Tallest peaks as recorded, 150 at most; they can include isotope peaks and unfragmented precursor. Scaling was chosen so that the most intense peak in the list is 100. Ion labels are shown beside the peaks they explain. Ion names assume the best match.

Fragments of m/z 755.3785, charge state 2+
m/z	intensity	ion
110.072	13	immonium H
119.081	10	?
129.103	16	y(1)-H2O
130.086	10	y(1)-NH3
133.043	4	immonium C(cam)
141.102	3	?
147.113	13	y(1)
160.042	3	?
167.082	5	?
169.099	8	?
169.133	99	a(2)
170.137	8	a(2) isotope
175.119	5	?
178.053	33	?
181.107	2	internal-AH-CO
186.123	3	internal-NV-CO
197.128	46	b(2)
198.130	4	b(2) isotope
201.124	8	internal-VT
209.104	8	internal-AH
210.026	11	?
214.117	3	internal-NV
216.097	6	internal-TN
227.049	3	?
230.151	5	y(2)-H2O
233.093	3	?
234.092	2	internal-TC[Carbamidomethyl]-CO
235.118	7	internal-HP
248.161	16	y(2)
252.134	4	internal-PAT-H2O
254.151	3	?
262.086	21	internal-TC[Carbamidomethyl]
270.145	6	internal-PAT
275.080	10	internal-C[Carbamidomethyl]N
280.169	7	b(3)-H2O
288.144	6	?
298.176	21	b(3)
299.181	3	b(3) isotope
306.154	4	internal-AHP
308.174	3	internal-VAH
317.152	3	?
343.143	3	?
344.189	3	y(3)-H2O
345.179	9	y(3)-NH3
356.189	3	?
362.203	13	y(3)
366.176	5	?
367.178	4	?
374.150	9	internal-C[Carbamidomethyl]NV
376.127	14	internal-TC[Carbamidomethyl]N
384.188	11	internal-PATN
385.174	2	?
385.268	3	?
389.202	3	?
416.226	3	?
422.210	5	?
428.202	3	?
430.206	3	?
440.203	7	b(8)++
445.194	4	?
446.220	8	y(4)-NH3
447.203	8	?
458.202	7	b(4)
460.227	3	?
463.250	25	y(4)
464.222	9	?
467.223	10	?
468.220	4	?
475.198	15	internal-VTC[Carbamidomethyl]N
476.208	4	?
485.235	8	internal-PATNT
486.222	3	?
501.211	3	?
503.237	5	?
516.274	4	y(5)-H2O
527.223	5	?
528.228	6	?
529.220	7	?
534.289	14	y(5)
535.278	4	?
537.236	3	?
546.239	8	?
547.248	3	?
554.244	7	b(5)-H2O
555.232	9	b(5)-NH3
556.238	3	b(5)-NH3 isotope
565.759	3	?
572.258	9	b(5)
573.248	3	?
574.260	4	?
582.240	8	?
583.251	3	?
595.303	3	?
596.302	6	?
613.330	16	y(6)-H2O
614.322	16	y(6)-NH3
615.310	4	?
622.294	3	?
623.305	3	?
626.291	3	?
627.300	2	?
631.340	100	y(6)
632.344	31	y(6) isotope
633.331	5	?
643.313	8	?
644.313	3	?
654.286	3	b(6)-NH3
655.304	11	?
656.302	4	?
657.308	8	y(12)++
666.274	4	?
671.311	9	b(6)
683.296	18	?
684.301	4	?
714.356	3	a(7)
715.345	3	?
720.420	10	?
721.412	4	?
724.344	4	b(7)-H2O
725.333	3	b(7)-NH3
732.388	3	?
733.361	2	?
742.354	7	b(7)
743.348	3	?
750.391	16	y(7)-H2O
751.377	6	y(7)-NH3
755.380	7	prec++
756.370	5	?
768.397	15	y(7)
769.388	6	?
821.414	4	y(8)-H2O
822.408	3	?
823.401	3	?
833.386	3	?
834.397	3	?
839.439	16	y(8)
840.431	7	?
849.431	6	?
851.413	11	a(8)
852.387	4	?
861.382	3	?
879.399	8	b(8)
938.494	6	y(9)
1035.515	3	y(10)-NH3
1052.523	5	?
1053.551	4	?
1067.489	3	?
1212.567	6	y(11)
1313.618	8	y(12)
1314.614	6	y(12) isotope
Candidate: PVTC[Carbamidomethyl]NVAHPATNTK, very strong, 99%
Monoisotopic mass: 1508.7406 Da
Share of listed intensity explained: 67%
Bonds covered: 12 of 13
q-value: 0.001
Observed mass: 1508.742 Da
Cleavage: one end was not made by the enzyme
Residues whose order the peaks leave open: P1-V2

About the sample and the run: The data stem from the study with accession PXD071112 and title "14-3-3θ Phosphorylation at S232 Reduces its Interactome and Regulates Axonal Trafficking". In terms of species, the sample is from Mus musculus. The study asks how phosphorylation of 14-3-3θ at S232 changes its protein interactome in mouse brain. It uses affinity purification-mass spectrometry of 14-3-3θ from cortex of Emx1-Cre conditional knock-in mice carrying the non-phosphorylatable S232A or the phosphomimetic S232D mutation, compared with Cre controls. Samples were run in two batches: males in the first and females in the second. Recorded for this sample: material: cerebral cortex; genotype: Cre control; sex: male; time: 3 months of age; extract: anti-14-3-3θ immunoprecipitation. The digestion used trypsin. Mass spectrometer: LTQ Orbitrap Velos. Fragmentation method: HCD.